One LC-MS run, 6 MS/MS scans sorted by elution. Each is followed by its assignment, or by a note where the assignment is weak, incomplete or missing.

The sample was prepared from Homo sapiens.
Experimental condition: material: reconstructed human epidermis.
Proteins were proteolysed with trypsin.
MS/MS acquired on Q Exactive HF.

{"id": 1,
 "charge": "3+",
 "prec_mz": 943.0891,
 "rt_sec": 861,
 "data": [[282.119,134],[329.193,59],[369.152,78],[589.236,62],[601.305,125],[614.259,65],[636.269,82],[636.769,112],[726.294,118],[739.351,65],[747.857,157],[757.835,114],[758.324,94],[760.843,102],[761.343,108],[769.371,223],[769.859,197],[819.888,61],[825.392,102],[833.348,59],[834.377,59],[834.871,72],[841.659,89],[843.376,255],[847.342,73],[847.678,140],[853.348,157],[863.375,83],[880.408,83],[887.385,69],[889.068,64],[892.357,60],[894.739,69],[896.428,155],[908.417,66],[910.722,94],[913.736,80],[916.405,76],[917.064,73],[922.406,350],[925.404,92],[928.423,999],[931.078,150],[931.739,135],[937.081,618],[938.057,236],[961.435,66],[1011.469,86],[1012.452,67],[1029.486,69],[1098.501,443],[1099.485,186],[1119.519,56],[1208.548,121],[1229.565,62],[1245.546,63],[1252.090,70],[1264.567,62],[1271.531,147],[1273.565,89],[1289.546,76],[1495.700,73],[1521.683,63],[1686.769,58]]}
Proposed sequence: SGHSGYHHSHTTPQ(+0.98)GRSDASHGQSGPR picked at isotope +1 - 90%
Elemental formula: C114H168N44O42
Precursor neutral mass: 2826.245 Da (M+1 peak)
Ions assigned:
- b3+, 282.119
- y3+, 329.193
- b4+, 369.152
- b6+, 589.236
- y6+, 601.305
- b12-H2O++, 636.269
- b12-H2O++ M+1, 636.769
- b7+, 726.294
- b14++, 758.324
- y15-NH3++, 760.843
- y15-NH3++ M+1, 761.343
- y15++, 769.371
- y16++, 819.888
- y8+, 825.392
- y25+++, 894.739
- y9+, 896.428
- b17++, 908.417
- p-NH3+++, 937.081
- y10+, 1011.469
- y11+, 1098.501
- y21++, 1119.519
- y23++, 1229.565
- y24-NH3++, 1264.567
- b12-H2O+, 1271.531
- b12+, 1289.546

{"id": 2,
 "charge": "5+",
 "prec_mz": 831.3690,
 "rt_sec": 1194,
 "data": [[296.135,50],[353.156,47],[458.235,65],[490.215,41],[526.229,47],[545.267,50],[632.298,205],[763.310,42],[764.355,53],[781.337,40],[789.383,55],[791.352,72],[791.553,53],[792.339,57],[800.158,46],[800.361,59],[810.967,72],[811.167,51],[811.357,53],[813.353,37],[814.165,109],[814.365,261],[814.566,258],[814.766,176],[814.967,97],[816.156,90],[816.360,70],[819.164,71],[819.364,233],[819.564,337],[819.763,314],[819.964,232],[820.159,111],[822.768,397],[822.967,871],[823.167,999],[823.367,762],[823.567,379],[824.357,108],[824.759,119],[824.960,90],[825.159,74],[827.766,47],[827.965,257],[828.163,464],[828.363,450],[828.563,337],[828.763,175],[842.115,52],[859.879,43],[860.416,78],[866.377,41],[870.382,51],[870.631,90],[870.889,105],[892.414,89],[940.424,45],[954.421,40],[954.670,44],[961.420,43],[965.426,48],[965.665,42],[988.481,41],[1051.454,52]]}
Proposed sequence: ASHGHSADSSRQSGTHHTESSSHGQAVSSHEQ(+0.98)ARSSPGER picked at isotope +1 - 80%; else ASHGHSADSSRQSGTHHTESSSHGQ(+0.98)AVSSHEQARSSPGER picked at isotope +1 - 5%
Precursor neutral mass: 4151.809 Da (M+1 peak)
Ions assigned (first sequence):
- b3+, 296.135
- b4+, 353.156
- y4+, 458.235
- b5+, 490.215
- y5+, 545.267
- y6+, 632.298
- b8+, 763.310
- y14++, 764.355
- p-NH3^5, 827.766
- p-NH3^5 M+1, 827.965
- p-NH3^5 M+2, 828.163
- p-NH3^5 M+3, 828.363
- y17++, 892.414
- y9+, 988.481

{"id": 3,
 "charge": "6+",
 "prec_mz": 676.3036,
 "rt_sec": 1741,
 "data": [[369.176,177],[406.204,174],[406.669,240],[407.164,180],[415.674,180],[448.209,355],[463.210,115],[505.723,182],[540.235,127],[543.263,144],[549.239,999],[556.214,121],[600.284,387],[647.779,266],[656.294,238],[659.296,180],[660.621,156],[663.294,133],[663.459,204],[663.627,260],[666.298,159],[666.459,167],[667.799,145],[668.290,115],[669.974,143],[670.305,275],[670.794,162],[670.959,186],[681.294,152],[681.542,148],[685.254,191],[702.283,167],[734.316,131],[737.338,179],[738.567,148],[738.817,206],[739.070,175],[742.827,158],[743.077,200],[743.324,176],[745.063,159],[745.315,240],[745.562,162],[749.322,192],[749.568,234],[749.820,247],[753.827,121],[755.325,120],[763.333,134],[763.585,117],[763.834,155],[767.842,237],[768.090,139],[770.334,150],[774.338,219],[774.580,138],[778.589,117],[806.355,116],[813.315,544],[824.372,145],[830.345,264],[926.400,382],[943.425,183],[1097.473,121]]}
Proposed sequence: QGSHYEQLVDRSGHSGSHHSHTTSQ(+0.98)GRSDASHGHSGSR picked at isotope +1 - 65%; else QGSHYEQLVDRSGHSGSHHSHTTSQGRSDASHGHSGSR picked at isotope +2 - 25%
Precursor neutral mass: 4051.778 Da (M+1 peak)
Ions assigned (first sequence):
- y7++, 369.176
- y4+, 406.204
- b7-H2O++, 406.669
- b7-NH3++, 407.164
- b7++, 415.674
- y9++, 448.209
- b8-H2O++, 463.210
- y10++, 505.723
- y11-H2O++, 540.235
- y5+, 543.263
- y11++, 549.239
- b5-NH3+, 556.214
- y6+, 600.284
- b6-NH3+, 685.254
- b6+, 702.283
- y7+, 737.338
- y15-NH3++, 755.325
- y15++, 763.834
- b7-NH3+, 813.315
- y8+, 824.372
- b7+, 830.345
- b8-NH3+, 926.400
- b8+, 943.425
- y11+, 1097.473

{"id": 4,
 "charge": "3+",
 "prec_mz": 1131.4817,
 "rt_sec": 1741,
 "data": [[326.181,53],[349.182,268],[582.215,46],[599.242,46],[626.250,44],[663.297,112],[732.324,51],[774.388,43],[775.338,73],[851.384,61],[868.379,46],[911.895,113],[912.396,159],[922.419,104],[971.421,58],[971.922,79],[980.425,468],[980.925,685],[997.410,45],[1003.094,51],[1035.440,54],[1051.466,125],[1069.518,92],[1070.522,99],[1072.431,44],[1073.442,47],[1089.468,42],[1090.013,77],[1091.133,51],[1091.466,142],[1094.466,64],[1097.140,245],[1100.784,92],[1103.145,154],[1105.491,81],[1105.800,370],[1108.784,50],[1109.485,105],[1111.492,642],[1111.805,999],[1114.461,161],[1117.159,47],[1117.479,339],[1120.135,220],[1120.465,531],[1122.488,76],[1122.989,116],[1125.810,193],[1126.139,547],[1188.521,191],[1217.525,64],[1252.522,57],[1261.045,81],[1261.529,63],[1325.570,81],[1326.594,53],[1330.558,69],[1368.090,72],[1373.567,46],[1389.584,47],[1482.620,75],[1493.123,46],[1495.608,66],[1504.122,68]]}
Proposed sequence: QTRN(+0.98)DEQSGDGSRHSWSHHHEASTQADSSR picked at isotope +1 - 65%; else Q(+0.98)TRNDEQSGDGSRHSWSHHHEASTQADSSR picked at isotope +1 - 20%
Precursor neutral mass: 3391.423 Da (M+1 peak)
Ions assigned (first sequence):
- y3+, 349.182
- b5-NH3+, 599.242
- y14++, 775.338
- y8+, 851.384
- y15++, 868.379
- y16++, 911.895
- y16++ M+1, 912.396
- y9+, 922.419
- y17-H2O++, 971.421
- y17-H2O++ M+1, 971.922
- y17++, 980.425
- y17++ M+1, 980.925
- y10+, 1051.466
- y11+, 1188.521
- y12+, 1325.570

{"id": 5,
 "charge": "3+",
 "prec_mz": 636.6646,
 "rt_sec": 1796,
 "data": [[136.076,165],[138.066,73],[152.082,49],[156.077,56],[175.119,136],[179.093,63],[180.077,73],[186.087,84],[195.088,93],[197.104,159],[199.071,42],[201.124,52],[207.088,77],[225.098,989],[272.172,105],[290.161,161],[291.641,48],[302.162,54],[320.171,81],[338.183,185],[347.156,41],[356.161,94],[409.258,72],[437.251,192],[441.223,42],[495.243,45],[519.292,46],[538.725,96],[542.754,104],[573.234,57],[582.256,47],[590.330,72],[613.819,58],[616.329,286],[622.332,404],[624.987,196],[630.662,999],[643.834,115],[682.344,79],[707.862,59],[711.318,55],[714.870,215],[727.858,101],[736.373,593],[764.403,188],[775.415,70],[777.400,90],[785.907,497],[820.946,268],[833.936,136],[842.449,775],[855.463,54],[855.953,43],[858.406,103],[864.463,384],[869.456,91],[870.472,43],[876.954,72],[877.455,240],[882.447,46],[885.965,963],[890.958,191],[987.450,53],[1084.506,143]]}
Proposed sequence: HSLVGQGQSSGPR(+0.98)TSRPR - 20%; else HSLVGQGQSSGPRTSR(+0.98)PR - 15%
Precursor neutral mass: 1906.972 Da
Ions assigned (first sequence):
- y1+, 175.119
- int. GQ, 186.087
- a2+, 197.104
- int. SL, 201.124
- b2-H2O+, 207.088
- b2+, 225.098
- y2+, 272.172
- b3-H2O+, 320.171
- b3+, 338.183
- a4+, 409.258
- b4+, 437.251
- b6+, 622.332
- p-H2O+++, 630.662
- y12++, 643.834
- y13++, 707.862
- y14-NH3++, 727.858
- y14++, 736.373
- y15-NH3++, 777.400
- y15++, 785.907
- y16-NH3++, 833.936
- y16++, 842.449
- y17-H2O++, 876.954
- y17-NH3++, 877.455
- y17++, 885.965

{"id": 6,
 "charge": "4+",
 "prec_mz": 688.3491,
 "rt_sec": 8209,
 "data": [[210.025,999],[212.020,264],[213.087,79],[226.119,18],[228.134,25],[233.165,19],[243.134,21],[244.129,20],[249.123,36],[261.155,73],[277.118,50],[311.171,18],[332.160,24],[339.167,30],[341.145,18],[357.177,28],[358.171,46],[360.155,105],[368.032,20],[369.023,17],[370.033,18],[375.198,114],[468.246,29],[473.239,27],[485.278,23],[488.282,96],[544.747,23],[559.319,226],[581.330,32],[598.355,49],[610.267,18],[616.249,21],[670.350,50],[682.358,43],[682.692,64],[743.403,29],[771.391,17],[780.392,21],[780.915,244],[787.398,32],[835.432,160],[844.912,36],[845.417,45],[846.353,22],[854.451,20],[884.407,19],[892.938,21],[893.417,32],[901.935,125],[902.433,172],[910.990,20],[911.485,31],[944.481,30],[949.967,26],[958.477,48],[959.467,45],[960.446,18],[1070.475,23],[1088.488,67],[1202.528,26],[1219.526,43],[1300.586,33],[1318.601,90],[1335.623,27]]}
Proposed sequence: (+26.02)-EGFLKGEDGEMVKLENLFEALNNK - 85%
Precursor error: +1.5 ppm
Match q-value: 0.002
Precursor neutral mass: 2749.367 Da
Ions assigned:
- b2+, 213.087
- int. NL, 228.134
- int. LE, 243.134
- y2-NH3+, 244.129
- int. FE-CO, 249.123
- y2+, 261.155
- int. FE, 277.118
- a3+, 332.160
- int. LEN-H2O, 339.167
- int. LEN, 357.177
- y3-NH3+, 358.171
- b3+, 360.155
- y3+, 375.198
- b4+, 473.239
- y4+, 488.282
- b10++, 544.747
- y5+, 559.319
- b11++, 610.267
- y6-H2O+, 670.350
- b14-H2O++, 771.391
- b14++, 780.392
- b7+, 787.398
- y7+, 835.432
- b15++, 844.912
- b15++ M+1, 845.417
- b8-H2O+, 884.407
- b16-NH3++, 893.417
- b16++, 901.935
- b16++ M+1, 902.433
- b17-NH3++, 949.967
- b17++, 958.477
- b10-H2O+, 1070.475
- b10+, 1088.488
- b11+, 1219.526
- b12-H2O+, 1300.586
- b12+, 1318.601